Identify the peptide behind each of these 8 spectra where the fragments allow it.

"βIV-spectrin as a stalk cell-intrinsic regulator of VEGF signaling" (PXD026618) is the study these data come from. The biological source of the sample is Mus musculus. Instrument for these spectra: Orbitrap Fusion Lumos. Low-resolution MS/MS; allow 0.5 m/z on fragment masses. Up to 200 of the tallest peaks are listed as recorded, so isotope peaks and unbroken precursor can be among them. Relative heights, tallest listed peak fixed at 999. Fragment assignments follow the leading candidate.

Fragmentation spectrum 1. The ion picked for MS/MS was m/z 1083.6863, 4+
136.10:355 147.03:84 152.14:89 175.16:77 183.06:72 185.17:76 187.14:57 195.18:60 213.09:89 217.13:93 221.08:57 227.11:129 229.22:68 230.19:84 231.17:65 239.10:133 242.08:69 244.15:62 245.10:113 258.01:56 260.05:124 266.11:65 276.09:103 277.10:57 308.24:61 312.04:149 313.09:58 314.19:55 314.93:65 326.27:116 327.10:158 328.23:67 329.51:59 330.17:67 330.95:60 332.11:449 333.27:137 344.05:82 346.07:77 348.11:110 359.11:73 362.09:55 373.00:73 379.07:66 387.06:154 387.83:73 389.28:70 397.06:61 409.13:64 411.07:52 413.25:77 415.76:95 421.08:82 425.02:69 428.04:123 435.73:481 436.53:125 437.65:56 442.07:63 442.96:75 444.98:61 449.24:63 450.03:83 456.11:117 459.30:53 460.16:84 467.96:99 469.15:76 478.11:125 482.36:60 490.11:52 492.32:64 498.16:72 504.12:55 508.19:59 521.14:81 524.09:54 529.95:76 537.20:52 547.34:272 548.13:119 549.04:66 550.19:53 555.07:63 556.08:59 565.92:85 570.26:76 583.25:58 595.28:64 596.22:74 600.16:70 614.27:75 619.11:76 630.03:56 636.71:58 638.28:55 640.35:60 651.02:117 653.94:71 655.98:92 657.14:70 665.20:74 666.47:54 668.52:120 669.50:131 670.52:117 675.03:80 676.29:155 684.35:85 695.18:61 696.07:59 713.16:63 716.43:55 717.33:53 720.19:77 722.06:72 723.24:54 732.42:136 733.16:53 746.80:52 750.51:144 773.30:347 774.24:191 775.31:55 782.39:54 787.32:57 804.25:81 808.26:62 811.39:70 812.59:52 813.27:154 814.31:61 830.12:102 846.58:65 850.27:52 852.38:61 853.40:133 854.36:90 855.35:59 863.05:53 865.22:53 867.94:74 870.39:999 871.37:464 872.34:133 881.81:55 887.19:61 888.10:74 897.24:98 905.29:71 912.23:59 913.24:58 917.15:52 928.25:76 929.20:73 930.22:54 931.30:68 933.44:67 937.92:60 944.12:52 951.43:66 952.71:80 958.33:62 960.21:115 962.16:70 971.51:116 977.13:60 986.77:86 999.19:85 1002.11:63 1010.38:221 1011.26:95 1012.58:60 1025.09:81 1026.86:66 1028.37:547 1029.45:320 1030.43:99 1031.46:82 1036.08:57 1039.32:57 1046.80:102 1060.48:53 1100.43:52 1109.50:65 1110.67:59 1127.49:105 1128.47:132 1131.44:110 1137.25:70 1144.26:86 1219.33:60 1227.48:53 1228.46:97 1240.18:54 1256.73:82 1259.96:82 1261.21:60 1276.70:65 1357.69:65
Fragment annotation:
| m/z | ion |
|---|---|
| 175.16 | y1 +R |
| 276.09 | y2 +T |
| 389.28 | y3 +I |
| 460.16 | y4 +A |
| 547.34 | y5 +S |
| 676.29 | y6 +E |
| 773.30 | y7 +P |
| 870.39 | y8 +P |
| 435.73 | y8^2 |
| 971.51 | y9 +T |
| 1028.37 | y10 +G |
| 1127.49 | y11 +V |
| 239.10 | b2 +HT |
| 521.14 | b4 +S(ph)D |
| 684.35 | b5 +Y |
| 813.27 | b6 +E |
| 928.25 | b7 +D |
| 1144.26 | b9 +TD |
| 415.76 | b7-H3PO4^2 |
| 931.30 | b8-H3PO4 |
| 1025.09 | b18-H3PO4^2 |
| 1256.73 | y12 or y23-H2O^2 |
| 136.10 | Imm-Y |
| 774.24 | y7 13C |
| 814.31 | b6 13C |
| 871.37 | y8 13C |
| 1029.45 | y10 13C |
First choice: HTS(ph)DYEDTDT(ph)EGGAYTDQELDETLNDEVGTPPESAITR (outside chance); else HTS(ph)DYEDTDTEGGAYT(ph)DQELDETLNDEVGTPPESAITR (outside chance); else HTS(ph)DYEDT(ph)DTEGGAYTDQELDETLNDEVGTPPESAITR (outside chance); else HTSDY(ph)EDTDT(ph)EGGAYTDQELDETLNDEVGTPPESAITR (outside chance)
Neutral mass: 4330.716 Da

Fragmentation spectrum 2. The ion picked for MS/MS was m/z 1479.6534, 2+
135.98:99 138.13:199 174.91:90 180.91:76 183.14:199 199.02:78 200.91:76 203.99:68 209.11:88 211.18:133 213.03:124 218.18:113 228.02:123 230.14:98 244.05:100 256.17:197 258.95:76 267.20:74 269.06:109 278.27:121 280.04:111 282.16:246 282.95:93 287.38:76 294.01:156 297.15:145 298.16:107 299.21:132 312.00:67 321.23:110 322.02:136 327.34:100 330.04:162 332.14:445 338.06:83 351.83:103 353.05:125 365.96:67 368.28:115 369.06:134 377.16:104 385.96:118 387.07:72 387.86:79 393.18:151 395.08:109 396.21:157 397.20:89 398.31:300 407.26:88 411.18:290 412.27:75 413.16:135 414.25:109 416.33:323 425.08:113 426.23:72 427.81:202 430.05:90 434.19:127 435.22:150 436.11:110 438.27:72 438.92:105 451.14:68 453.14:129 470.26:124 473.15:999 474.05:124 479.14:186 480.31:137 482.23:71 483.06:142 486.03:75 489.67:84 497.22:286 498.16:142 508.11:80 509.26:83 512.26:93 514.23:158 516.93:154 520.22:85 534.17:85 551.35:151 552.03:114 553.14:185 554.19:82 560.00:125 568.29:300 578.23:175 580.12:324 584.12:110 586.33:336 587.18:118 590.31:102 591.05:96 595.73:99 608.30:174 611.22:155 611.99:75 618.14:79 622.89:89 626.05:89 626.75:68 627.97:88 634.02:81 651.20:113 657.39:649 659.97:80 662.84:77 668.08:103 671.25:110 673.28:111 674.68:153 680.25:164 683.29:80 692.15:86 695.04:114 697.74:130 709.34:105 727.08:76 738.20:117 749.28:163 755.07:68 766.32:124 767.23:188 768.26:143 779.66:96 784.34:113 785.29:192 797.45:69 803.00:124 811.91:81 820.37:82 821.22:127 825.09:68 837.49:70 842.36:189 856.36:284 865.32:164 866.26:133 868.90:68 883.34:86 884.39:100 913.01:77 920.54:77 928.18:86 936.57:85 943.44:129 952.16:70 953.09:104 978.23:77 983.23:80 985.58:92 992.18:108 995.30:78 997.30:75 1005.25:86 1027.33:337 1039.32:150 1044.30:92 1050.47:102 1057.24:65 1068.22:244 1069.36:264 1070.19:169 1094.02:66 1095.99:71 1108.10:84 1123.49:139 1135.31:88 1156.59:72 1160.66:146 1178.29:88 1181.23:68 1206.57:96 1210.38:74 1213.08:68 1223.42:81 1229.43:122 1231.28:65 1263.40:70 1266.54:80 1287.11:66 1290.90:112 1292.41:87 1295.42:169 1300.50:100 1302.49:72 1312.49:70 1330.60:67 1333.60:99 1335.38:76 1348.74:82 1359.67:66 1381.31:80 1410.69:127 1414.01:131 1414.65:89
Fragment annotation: no ion series assigned
First choice: no peptide assigned
Neutral mass: 2957.292 Da

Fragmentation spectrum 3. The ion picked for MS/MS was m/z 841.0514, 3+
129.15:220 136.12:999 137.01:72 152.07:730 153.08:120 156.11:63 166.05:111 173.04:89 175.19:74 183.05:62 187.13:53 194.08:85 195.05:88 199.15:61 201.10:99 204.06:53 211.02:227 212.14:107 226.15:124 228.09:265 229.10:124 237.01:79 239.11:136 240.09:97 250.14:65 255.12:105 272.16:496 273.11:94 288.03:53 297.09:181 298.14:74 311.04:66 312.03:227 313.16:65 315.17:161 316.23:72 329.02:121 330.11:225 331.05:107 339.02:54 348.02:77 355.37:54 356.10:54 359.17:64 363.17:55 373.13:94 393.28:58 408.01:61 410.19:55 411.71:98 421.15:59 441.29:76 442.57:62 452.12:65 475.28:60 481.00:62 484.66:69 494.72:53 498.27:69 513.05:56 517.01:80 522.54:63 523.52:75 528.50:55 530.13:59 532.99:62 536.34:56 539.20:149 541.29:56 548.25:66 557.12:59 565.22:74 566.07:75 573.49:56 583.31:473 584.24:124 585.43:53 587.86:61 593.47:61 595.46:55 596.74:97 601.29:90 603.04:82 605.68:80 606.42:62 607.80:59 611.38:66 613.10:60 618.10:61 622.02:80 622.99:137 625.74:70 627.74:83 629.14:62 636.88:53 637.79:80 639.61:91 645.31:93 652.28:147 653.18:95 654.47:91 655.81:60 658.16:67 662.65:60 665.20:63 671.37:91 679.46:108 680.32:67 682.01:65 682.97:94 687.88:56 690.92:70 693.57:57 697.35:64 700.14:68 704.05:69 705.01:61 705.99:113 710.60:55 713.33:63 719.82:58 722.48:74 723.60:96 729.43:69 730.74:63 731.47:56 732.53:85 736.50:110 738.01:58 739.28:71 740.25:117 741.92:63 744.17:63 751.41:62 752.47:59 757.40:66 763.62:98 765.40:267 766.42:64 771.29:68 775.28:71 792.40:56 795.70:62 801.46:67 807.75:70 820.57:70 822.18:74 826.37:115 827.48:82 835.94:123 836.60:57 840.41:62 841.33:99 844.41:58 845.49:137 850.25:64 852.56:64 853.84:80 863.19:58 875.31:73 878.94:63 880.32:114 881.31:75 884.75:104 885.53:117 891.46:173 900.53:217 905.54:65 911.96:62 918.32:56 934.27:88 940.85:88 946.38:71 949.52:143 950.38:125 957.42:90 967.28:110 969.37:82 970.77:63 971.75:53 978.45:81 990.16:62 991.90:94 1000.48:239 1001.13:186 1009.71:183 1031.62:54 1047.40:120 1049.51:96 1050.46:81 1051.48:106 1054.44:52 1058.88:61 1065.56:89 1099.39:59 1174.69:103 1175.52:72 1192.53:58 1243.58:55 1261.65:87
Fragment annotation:
| m/z | ion |
|---|---|
| 175.19 | y1 +R |
| 272.16 | y2 +P |
| 373.13 | y3 +T |
| 583.31 | y5 +PL |
| 978.45 | y8 +DIS(ph) |
| 228.09 | b2 +VQ |
| 315.17 | b3 +S |
| 255.12 | y2-NH3 |
| 652.28 | y6-H3PO4 |
| 297.09 | b3-H2O |
| 539.20 | b5-H2O |
| 723.60 | b13-H3PO4^2 |
| 765.40 | y7-H3PO4 or y19^3 |
| 1047.40 | y17^2 or y9-H3PO4 |
| 584.24 | y5 13C |
First choice: VQSLEGEKLS(ph)PKS(ph)DIS(ph)PLTPR (probable); else VQS(ph)LEGEKLS(ph)PKSDIS(ph)PLTPR (outside chance)
Modifications: phosphorylation on S10, phosphorylation on S13 and phosphorylation on S16
Molecular formula: C99H172N27O43P3
Precursor mass error: +0.3 ppm
Share of listed intensity explained: 14%
Neutral mass: 2520.132 Da

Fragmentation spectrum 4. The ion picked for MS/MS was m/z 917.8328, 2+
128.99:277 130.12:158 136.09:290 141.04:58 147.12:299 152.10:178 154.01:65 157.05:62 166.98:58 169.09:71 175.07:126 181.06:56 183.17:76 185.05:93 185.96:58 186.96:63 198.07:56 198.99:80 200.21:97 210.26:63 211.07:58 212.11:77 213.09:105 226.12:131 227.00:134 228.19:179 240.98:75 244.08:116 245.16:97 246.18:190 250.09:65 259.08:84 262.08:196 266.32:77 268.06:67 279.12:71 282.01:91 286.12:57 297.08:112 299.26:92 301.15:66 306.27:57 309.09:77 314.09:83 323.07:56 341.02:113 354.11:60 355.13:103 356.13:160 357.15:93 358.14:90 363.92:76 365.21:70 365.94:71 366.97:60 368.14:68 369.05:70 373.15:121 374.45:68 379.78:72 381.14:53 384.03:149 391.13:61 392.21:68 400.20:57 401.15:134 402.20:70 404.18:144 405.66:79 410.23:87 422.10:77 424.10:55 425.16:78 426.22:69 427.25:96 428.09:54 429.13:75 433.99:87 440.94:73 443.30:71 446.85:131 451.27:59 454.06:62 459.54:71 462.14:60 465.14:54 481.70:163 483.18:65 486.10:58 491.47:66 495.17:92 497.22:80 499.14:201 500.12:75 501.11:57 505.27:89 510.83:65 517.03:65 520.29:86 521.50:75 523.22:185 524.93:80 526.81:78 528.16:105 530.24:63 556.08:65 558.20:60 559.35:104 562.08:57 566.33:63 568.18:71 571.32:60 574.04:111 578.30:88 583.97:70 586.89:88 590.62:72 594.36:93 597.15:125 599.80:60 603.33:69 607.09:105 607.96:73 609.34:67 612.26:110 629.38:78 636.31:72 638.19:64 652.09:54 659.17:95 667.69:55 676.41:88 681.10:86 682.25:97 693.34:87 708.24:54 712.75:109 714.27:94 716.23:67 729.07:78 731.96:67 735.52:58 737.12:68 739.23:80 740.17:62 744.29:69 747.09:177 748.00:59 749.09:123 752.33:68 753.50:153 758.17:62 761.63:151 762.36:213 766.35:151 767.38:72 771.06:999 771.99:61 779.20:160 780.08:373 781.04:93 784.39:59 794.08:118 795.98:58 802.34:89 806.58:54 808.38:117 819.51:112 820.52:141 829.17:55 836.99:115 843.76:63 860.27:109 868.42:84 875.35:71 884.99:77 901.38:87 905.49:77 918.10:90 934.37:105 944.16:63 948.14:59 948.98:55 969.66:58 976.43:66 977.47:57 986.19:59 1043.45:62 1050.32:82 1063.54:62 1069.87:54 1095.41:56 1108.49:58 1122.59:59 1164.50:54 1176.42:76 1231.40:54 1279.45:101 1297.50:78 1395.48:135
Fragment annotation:
| m/z | ion |
|---|---|
| 147.12 | y1 +K |
| 262.08 | y2 +D |
| 391.13 | y3 +E |
| 520.29 | y4 +E |
| 228.19 | b2 +RA |
| 597.15 | b5 +SS(ph)D |
| 244.08 | y2-H2O |
| 373.15 | y3-H2O |
| 297.08 | b3-H2O |
| 384.03 | b4-H3PO4 |
| 465.14 | b4-NH3 |
| 499.14 | b5-H3PO4 |
| 612.26 | b6-H3PO4 |
| 693.34 | b6-NH3 |
| 779.20 | b7-H3PO4 |
| 446.85 | b8-H3PO4^2 |
| 1043.45 | b9-H2O |
| 1050.32 | b10-H3PO4 |
| 1297.50 | b11-H2O |
| 200.21 | a2 |
| 682.25 | a6 |
| 128.99 | a1 or y1-H2O |
| 860.27 | b7-NH3 or y8-H3PO4 |
| 500.12 | b5-H3PO4 13C |
First choice: RASS(ph)DLS(ph)IASS(ph)EEDK (outside chance); else RASS(ph)DLS(ph)IAS(ph)SEEDK (outside chance); else RAS(ph)SDLS(ph)IASS(ph)EEDK (outside chance); else RAS(ph)SDLS(ph)IAS(ph)SEEDK (outside chance)
Neutral mass: 1833.651 Da

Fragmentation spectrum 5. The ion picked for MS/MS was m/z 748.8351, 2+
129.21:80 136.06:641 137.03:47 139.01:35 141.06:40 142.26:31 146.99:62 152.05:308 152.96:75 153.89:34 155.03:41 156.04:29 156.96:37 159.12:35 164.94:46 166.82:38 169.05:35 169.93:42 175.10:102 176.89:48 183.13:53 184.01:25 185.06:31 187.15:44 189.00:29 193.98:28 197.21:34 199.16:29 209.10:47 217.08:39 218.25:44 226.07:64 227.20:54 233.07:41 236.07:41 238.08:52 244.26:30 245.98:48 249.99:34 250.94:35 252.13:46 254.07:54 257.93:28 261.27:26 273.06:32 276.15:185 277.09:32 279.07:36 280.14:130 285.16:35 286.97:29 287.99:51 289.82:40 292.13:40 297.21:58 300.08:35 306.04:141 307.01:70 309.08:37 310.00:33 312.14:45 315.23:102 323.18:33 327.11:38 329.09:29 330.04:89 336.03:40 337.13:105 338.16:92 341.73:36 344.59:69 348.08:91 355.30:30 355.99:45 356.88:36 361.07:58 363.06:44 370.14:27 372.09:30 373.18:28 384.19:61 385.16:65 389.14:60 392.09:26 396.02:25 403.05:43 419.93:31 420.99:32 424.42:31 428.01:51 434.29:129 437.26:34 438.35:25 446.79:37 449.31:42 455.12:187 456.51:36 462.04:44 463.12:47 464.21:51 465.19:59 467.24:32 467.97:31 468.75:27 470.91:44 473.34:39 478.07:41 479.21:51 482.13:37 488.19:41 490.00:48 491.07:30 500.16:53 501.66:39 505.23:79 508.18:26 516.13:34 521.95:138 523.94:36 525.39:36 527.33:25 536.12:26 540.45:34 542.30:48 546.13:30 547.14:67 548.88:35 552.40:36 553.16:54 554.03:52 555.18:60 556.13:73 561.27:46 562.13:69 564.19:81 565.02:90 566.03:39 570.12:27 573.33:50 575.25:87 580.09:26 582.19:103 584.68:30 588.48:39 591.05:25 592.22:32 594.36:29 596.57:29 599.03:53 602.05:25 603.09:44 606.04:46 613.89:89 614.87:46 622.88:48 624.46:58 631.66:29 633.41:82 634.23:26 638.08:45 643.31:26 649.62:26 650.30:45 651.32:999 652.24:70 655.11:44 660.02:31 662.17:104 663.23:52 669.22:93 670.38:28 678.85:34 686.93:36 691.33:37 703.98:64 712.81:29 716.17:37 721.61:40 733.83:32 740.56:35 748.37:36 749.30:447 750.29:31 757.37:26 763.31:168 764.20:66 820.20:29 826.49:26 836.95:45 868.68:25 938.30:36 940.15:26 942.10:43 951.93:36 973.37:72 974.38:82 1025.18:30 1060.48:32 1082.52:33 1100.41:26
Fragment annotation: no ion series assigned
First choice: none found
Neutral mass: 1495.656 Da

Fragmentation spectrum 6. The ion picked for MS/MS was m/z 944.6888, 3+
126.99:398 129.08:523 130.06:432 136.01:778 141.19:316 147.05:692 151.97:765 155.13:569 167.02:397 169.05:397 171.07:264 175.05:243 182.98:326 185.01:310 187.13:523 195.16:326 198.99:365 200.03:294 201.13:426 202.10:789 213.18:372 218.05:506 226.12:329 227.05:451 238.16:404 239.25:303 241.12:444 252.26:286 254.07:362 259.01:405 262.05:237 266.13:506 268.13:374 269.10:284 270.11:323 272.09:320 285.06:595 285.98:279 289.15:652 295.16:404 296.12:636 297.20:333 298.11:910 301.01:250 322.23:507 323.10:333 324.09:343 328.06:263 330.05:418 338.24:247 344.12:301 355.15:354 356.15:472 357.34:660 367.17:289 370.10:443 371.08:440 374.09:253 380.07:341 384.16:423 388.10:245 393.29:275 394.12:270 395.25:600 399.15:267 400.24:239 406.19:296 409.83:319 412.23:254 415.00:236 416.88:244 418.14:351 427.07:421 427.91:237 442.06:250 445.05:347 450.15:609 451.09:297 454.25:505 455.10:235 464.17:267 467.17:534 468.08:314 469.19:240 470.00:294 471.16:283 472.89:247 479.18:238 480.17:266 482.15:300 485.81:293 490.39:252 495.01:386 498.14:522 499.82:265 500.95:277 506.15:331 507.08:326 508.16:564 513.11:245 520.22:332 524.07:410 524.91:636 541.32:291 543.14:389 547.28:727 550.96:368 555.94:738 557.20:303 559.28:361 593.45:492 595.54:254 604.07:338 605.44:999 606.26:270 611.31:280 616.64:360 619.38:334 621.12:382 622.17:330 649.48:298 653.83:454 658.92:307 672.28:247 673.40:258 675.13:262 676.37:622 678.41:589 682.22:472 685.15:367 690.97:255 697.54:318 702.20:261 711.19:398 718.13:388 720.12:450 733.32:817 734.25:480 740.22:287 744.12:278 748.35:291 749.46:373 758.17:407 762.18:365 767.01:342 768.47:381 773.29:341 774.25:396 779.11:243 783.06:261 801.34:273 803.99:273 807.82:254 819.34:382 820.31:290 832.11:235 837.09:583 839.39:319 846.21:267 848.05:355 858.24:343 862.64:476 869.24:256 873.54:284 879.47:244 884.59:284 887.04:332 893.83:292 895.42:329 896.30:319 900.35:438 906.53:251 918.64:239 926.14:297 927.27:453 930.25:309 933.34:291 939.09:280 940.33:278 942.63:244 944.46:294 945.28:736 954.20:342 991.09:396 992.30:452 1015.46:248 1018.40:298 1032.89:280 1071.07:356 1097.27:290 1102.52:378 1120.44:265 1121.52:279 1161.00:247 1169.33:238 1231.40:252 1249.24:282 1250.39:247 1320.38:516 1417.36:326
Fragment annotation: no ion series assigned
First choice: no confident match
Neutral mass: 2831.045 Da

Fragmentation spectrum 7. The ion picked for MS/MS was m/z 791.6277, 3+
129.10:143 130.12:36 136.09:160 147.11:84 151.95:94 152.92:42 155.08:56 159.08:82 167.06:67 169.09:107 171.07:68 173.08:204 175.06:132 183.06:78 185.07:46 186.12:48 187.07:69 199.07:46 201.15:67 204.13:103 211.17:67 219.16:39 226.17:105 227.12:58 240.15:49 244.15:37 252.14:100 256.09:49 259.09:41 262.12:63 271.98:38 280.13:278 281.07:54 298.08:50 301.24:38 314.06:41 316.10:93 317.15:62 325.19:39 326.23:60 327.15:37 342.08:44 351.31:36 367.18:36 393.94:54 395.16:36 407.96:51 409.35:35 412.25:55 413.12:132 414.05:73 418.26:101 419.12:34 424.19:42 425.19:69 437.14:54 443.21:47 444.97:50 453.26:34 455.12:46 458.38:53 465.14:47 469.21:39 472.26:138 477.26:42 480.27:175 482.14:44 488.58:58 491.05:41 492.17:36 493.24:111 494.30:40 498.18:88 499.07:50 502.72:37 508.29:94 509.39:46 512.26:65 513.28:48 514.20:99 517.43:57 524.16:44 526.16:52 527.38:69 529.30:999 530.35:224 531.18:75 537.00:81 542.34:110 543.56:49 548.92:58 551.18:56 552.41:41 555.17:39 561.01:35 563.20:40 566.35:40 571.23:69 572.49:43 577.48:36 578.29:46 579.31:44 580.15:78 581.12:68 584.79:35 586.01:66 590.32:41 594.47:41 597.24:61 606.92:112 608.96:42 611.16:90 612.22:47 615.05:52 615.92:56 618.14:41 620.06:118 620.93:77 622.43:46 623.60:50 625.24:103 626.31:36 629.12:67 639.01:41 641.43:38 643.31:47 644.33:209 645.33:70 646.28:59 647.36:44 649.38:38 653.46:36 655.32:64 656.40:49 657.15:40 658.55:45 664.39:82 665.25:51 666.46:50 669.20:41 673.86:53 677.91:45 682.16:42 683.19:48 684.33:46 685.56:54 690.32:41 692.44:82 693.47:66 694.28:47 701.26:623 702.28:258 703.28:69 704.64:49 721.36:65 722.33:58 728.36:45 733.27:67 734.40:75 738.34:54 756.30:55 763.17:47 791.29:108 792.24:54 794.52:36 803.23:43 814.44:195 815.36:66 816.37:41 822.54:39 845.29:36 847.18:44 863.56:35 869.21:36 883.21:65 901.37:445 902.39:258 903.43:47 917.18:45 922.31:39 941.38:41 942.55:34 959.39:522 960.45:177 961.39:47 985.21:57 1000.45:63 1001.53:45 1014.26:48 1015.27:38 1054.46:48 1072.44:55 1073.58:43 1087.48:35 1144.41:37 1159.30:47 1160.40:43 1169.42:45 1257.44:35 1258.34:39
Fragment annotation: no ion series assigned
First choice: no reliable match
Neutral mass: 2371.861 Da

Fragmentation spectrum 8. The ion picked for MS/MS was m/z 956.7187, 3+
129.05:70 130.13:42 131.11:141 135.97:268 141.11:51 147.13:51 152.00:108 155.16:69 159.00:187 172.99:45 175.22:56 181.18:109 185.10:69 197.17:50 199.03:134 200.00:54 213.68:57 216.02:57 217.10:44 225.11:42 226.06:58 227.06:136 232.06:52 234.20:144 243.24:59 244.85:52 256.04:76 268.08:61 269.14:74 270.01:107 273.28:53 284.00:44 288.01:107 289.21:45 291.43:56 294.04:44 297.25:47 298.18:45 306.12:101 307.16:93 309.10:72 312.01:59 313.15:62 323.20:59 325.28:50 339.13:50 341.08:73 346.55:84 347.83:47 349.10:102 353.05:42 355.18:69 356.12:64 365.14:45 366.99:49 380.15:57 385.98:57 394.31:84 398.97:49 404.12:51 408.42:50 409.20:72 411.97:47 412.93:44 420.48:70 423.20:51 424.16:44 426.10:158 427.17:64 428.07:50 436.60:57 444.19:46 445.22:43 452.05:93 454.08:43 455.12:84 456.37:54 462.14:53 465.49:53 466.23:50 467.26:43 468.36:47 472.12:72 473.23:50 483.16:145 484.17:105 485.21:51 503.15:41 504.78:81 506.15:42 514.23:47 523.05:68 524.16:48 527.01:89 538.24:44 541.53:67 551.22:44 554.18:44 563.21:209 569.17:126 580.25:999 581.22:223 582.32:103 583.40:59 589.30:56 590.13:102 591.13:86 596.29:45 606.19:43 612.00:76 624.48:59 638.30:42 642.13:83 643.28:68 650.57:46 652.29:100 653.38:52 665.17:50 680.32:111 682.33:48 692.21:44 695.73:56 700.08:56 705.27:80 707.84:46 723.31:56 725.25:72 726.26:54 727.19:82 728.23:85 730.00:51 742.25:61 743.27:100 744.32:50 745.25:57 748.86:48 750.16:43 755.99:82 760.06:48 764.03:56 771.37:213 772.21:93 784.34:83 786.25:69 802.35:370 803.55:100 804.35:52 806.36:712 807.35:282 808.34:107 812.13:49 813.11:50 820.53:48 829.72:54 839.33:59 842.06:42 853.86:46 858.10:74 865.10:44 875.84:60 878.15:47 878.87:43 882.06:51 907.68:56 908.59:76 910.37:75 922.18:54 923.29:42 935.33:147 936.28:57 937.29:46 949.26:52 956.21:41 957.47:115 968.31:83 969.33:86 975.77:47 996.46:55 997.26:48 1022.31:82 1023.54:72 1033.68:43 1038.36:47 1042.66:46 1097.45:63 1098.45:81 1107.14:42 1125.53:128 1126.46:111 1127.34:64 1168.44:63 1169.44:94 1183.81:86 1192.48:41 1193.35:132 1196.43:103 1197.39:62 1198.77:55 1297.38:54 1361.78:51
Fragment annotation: no ion series assigned
First choice: no reliable match
Neutral mass: 2867.134 Da